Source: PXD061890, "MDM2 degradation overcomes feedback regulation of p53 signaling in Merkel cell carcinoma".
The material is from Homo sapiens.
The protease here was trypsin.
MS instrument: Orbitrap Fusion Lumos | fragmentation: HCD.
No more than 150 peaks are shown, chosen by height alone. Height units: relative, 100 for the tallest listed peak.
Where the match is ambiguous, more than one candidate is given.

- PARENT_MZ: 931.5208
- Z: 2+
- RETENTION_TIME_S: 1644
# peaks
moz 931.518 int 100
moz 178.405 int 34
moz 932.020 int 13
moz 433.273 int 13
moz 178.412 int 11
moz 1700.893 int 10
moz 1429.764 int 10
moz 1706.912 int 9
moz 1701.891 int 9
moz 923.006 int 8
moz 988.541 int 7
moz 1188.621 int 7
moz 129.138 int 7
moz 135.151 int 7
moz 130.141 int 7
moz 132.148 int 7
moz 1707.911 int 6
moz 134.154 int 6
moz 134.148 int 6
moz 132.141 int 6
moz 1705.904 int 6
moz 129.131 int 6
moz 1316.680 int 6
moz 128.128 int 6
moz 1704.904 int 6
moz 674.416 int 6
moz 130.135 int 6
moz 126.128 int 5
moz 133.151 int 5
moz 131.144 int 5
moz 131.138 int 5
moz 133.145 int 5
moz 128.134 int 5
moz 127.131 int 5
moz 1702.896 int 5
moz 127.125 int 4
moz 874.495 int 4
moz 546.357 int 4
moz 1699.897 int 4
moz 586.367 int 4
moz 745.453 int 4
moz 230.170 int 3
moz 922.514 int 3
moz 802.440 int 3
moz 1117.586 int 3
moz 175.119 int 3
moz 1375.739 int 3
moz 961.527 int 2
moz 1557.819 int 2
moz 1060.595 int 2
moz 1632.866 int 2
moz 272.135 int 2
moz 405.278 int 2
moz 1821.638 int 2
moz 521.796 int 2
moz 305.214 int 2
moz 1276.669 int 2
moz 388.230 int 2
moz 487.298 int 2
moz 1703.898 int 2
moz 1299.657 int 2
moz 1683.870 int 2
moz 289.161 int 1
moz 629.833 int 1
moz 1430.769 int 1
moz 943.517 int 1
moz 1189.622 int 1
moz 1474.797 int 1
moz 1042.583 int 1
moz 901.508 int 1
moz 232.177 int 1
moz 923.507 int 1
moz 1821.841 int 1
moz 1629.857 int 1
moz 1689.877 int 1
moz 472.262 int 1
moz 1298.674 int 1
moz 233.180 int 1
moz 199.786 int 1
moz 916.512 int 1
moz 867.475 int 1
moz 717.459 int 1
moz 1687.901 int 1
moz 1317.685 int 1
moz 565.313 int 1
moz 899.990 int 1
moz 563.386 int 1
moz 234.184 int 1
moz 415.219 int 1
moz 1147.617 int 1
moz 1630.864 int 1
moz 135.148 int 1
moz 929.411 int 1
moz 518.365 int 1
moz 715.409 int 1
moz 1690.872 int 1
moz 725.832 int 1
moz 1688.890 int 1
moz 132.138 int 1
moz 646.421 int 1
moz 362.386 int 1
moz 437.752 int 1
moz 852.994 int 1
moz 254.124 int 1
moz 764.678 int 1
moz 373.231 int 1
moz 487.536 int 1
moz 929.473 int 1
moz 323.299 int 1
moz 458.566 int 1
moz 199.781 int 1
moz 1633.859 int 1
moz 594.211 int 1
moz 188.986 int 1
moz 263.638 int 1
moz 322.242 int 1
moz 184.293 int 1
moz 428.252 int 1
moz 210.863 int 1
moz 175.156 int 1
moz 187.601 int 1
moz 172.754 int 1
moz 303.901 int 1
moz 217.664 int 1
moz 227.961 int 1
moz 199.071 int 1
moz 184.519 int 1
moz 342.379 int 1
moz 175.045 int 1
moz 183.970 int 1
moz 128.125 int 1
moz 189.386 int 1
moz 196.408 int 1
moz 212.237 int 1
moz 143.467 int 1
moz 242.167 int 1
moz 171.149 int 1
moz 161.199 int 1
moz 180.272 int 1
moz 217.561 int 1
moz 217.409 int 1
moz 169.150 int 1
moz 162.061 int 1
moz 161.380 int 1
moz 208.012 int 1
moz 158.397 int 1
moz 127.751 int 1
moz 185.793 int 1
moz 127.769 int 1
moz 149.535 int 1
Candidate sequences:
#1 (+304.21)-QLQAESVSEVVVNR: very strong
Modifications: a TMTpro tag on the N-terminus
Elemental formula: C73[13C]7H137N21[15N]2O27
Mass error: +2.2 ppm
Explained intensity: 68%
Backbone bonds with an ion: 13 of 13
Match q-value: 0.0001
Taxon: Homo sapiens
Neutral mass: 1861.027 Da
Order not shown by the fragments: none
Ion assignments: 126.13 (tag reporter); 127.13 (tag reporter); 127.13 (tag reporter); 128.13 (tag reporter); 128.13 (tag reporter); 128.13 (tag reporter); 129.13 (tag reporter); 129.14 (tag reporter); 130.14 (tag reporter); 130.14 (tag reporter); 131.14 (tag reporter); 131.14 (tag reporter); 132.14 (tag reporter); 132.14 (tag reporter); 132.15 (tag reporter); 133.15 (tag reporter); 133.15 (tag reporter); 134.15 (tag reporter); 134.15 (tag reporter); 135.15 (tag reporter); 135.15 (tag reporter); 175.12 (y1); 272.14 (y2-17); 289.16 (y2); 305.21 (tag ion); 388.23 (y3); 405.28 (a1); 415.22 (VSEV internal); 433.27 (b1); 487.30 (y4); 518.37 (a2); 546.36 (b2); 586.37 (y5); 646.42 (a3); 674.42 (b3); 715.41 (y6); 717.46 (a4); 745.45 (b4); 802.44 (y7); 874.50 (b5); 901.51 (y8); 922.51 (precursor-18^2+); 923.01 (precursor-17^2+); 923.51 (precursor-17^2+ 13C); 931.52 (precursor^2+); 932.02 (precursor^2+ 13C); 943.52 (b6-18); 961.53 (b6); 988.54 (y9); 1042.58 (b7-18); 1060.60 (b7); 1117.59 (y10); 1147.62 (b8); 1188.62 (y11); 1189.62 (y11 13C); 1276.67 (b9); 1298.67 (y12-18); 1299.66 (y12-17); 1316.68 (y12); 1317.69 (y12 13C); 1375.74 (b10); 1429.76 (y13); 1430.77 (y13 13C); 1474.80 (b11)